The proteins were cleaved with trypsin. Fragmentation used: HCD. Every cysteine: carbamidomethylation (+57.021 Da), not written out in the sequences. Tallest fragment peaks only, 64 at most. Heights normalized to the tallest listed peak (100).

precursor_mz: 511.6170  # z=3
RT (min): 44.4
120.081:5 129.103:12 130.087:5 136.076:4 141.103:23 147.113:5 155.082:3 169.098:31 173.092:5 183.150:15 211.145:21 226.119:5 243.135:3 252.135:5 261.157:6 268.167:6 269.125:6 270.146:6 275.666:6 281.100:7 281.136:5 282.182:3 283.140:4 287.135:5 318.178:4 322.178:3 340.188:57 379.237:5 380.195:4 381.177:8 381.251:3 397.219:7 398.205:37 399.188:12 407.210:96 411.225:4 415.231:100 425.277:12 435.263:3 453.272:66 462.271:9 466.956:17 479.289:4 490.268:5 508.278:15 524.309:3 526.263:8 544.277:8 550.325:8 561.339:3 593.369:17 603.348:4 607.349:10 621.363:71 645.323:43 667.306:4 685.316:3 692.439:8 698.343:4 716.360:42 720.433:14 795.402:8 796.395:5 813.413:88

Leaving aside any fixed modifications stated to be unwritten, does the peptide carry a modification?
None to report.

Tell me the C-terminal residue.
Lysine, written K.

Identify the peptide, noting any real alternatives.
PLELPAVPATEPGNK [99%]

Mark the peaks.
- y1, 147.11
- y2, 261.16
- y3, 318.18
- y4, 415.23
- y5, 544.28
- y6, 645.32
- y7, 716.36
- y8, 813.41
- y8^2+, 407.21
- b2, 211.15
- b3, 340.19
- b4, 453.27
- b5, 550.33
- b6, 621.36
- b7, 720.43
- y1-H2O, 129.10
- y1-NH3, 130.09
- y4-H2O, 397.22
- y4-NH3, 398.21
- y5-H2O, 526.26
- y7-H2O, 698.34
- y8-H2O, 795.40
- b3-H2O, 322.18
- b4-H2O, 435.26
- b6-H2O, 603.35
- a2, 183.15
- a4, 425.28
- a6, 593.37
- a7, 692.44
- internal-PA-CO, 141.10
- internal-PG, 155.08
- internal-PA, 169.10
- internal-AT, 173.09
- internal-LE, 243.14
- internal-PAT-H2O, 252.14
- internal-PAV, 268.17
- internal-PGN, 269.13
- internal-PAT, 270.15
- internal-LPA, 282.18
- internal-LPAV, 381.25
- internal-PATE, 399.19
- internal-ELPA, 411.23

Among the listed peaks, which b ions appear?
b2, b3, b4, b5, b6 and b7.

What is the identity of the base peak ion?
The ion at m/z 415.231 is y4, corresponding to the last 4 residues (PGNK), charge 1+.

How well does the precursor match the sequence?
The error is +3.0 ppm, given a calculated m/z of 511.6155.

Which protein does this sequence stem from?
Spindlin interactor and repressor of chromatin-binding protein (SPINDOC, Q9BUA3), residues 198 to 212.